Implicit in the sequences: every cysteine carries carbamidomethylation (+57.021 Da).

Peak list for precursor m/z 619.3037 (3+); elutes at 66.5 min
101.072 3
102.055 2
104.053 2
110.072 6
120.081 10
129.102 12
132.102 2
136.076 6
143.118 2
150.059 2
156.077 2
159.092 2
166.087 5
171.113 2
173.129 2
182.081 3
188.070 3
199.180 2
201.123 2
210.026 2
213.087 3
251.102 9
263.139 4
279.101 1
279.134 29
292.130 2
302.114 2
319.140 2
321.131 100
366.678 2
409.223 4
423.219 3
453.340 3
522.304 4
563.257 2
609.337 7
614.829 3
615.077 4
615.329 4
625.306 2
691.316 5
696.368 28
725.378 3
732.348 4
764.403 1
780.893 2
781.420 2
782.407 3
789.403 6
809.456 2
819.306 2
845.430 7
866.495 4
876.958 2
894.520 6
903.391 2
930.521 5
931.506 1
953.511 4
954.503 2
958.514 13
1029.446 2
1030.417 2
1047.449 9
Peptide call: DYQRQPDSGISSIRSF
Estimated confidence: 99%
Mods: none; Molecular formula: C79H122N24O28; Theoretical neutral mass: 1854.8860 Da; Intensity explained: 31%; Backbone bonds with an ion: 11 of 15; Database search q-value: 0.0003; Taxon: Homo sapiens; Neutral mass: 1854.889 Da
Peaks accounted for:
696.368: y6
120.081: imm. F
251.102: a2
1047.449: b9
609.337: y5
789.403: y14^2
136.076: imm. Y
166.087: y1
691.316: b5
409.223: y3
522.304: y4
953.511: y9
725.378: y13^2
101.072: imm. Q
1029.446: b9-H2O
563.257: b4
903.391: b7
809.456: y7
780.893: y14-NH3^2
1030.417: b9-NH3
279.101: b2

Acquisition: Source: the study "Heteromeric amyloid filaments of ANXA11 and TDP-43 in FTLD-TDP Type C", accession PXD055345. Source species: Homo sapiens. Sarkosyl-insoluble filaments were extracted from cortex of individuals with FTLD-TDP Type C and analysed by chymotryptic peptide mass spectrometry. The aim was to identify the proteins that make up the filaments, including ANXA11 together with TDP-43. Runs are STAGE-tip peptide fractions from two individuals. The sample: material: prefrontal cortex, sarkosyl-insoluble filament extract; clinical group: FTLD-TDP type C; extract: sarkosyl-insoluble, chymotrypsin digest; fraction: 3. Proteins were digested with chymotrypsin. Spectra were acquired by HCD fragmentation; the instrument was Q Exactive Plus.